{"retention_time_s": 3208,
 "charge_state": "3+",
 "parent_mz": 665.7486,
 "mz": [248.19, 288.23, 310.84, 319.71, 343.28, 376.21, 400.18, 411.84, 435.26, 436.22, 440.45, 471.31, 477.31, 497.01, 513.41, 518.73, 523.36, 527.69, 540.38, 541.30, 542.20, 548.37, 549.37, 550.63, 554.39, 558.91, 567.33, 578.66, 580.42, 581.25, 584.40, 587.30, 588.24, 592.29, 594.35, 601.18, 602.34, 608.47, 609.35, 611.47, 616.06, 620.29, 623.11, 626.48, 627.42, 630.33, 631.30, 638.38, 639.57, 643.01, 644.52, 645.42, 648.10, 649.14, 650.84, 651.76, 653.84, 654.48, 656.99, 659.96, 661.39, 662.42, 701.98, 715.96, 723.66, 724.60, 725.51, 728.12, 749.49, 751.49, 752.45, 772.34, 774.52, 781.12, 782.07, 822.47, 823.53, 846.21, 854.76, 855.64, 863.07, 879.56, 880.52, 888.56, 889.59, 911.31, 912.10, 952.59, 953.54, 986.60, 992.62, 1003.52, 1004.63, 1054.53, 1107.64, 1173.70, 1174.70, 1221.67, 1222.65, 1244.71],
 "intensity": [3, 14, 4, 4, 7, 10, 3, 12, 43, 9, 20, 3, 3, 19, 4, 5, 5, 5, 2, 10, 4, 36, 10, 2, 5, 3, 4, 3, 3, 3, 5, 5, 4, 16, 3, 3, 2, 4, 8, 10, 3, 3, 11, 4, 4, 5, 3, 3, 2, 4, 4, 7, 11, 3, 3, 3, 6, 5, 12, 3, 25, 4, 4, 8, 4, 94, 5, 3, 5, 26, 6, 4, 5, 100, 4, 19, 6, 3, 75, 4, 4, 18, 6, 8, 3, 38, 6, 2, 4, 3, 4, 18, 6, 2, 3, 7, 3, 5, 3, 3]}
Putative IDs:
- [+229.1629]-LPTPIAGLDNIILFLR (confidence 0.99)
Modifications: a TMT 6/10/11-plex tag on the N-terminus; Chemical formula: C92[13C]4H160N21[15N]O23; Calculated monoisotopic mass: 1994.2131 Da; Precursor mass error: +5.4 ppm; Bond coverage: 14 of 15; Species: Homo sapiens; Order not fixed by the main ion series: P2-T3
Ions assigned: {"y(2)": 288.23, "b(1)": 343.28, "b(5)++": 376.21, "b(6)++": 411.84, "y(3)": 435.26, "y(3) M+1": 436.22, "b(2) or b(7)++": 440.45, "b(8)++": 497.01, "b(3)-H2O": 523.36, "b(3)": 541.30, "b(3) M+1": 542.20, "y(4)": 548.37, "y(4) M+1": 549.37, "y(9)++": 558.91, "y(10)++": 587.30, "b(10)++": 611.47, "y(11)++": 623.11, "b(4)": 638.38, "y(5)": 661.39, "y(5) M+1": 662.42, "b(12)++": 724.60, "b(5)": 751.49, "b(5) M+1": 752.45, "y(6)": 774.52, "b(13)++": 781.12, "b(6)": 822.47, "b(6) M+1": 823.53, "b(14)++": 854.76, "b(7)": 879.56, "b(7) M+1": 880.52, "y(7)": 888.56, "y(7) M+1": 889.59, "b(15)++": 911.31, "b(8)": 992.62, "y(8)": 1003.52, "y(8) M+1": 1004.63, "b(9)": 1107.64, "y(10)": 1173.70, "y(10) M+1": 1174.70, "b(10)": 1221.67, "b(10) M+1": 1222.65, "y(11)": 1244.71}

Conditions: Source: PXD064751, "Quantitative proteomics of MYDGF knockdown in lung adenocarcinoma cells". In terms of species, the sample is from Homo sapiens. Proteins were proteolysed with trypsin. Mass spectrometer Orbitrap Fusion Lumos, fragmentation CID. Low-resolution MS/MS; allow 0.5 m/z on fragment masses.